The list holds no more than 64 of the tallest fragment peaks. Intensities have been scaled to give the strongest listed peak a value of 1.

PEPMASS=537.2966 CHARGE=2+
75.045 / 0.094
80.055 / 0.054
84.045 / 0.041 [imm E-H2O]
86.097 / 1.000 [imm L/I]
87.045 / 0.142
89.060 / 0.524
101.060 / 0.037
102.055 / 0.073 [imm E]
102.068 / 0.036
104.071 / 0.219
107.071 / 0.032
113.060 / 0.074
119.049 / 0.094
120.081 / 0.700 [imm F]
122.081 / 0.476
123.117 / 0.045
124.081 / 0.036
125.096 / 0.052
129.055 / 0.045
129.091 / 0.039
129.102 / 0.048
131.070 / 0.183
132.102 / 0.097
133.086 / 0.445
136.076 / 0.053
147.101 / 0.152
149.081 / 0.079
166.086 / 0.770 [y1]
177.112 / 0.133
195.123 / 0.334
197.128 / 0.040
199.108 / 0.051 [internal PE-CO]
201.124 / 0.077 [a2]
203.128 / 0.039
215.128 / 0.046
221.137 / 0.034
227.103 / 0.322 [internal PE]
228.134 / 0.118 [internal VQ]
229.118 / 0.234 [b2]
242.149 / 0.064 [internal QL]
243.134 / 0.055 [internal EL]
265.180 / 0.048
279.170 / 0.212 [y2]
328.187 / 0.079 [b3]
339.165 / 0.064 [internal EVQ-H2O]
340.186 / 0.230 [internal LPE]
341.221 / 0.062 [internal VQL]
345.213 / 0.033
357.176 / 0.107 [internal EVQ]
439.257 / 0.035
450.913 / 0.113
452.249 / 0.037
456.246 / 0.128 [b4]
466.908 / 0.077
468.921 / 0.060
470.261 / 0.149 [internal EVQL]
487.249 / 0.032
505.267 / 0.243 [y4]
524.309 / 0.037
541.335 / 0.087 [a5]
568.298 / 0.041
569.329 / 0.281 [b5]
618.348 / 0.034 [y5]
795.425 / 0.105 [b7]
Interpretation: VEVQLPELF - 0.99
Modifications: none | Molecular formula: C51H80N10O15 | Precursor error: -1.7 ppm | Matched intensity: 56% | Cleavages seen: 6 of 8 | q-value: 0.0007 | Source protein: Voltage-gated potassium channel subunit beta-2 (KCNAB2, Q13303) | Protein positions: 225-233 | Neutral mass: 1072.579 Da

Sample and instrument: Source organism: Homo sapiens. The workflow contained no protease digestion step. Note that the data were acquired on Q Exactive with HCD fragmentation.